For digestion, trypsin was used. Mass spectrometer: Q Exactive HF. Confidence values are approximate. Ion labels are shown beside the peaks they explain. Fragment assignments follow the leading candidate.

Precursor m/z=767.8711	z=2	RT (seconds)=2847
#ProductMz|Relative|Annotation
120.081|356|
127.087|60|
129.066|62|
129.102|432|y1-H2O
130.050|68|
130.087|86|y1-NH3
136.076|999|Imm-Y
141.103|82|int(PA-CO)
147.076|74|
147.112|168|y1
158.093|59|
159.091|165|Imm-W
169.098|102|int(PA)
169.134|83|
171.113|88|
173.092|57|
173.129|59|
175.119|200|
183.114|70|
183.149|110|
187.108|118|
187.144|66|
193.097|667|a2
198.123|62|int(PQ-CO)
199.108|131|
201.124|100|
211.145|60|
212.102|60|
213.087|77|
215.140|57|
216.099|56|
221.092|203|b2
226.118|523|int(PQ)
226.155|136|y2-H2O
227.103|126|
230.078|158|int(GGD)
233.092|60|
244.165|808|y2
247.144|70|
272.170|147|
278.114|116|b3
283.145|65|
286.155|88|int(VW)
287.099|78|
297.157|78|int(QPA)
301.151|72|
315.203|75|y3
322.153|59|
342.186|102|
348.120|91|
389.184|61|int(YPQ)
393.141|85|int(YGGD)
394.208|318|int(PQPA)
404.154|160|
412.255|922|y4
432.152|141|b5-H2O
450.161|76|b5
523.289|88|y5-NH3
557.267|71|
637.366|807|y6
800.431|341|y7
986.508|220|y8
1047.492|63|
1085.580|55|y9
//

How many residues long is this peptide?
The peptide is 14 residues long.

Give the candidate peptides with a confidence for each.
GYGGDVWYPQPAPK
Reliability: 99%

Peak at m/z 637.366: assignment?
At m/z 637.366 the ion is y6, which denotes the last 6 residues (PQPAPK), charge 1+.

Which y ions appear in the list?
y1, y2, y3, y4, y6, y7, y8 and y9.

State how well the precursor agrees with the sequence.
The error is +1.6 ppm relative to the theoretical m/z of 767.8699.